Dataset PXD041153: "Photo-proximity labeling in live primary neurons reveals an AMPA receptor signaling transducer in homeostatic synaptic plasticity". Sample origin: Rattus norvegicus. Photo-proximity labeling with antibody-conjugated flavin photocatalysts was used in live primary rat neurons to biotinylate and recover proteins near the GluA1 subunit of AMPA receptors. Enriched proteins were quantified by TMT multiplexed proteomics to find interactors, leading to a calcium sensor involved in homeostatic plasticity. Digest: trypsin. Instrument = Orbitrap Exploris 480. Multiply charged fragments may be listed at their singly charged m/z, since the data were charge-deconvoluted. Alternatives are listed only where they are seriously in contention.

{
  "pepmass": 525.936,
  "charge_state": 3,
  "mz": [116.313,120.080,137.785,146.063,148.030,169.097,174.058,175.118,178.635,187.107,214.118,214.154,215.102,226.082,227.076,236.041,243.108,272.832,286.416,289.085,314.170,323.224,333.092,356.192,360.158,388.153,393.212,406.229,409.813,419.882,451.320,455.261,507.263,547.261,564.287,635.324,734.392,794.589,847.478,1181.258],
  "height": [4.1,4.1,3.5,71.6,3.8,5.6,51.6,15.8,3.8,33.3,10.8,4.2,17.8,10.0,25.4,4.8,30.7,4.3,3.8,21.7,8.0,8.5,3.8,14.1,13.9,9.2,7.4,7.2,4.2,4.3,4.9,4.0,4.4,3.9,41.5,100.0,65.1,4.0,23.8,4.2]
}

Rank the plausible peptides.
[Acetyl]-MDVVNQLVAGGQFR
Probability correct: 0.99

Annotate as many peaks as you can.
175.12 (y1); 507.26 (y4); 564.29 (y5); 635.32 (y6); 734.39 (y7); 847.48 (y8); 174.06 (b1); 289.09 (b2); 388.15 (b3); 547.26 (y5-NH3); 146.06 (a1); 360.16 (a3); 187.11 (int. DV-CO); 214.12 (int. VN); 215.10 (int. DV); 243.11 (int. NQ); 314.17 (int. DVV); 356.19 (int. NQL); 455.26 (int. VNQL); 120.08 (Imm-F)

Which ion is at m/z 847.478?
The ion y8 accounts for m/z 847.478: the last 8 residues (LVAGGQFR), charge 1+.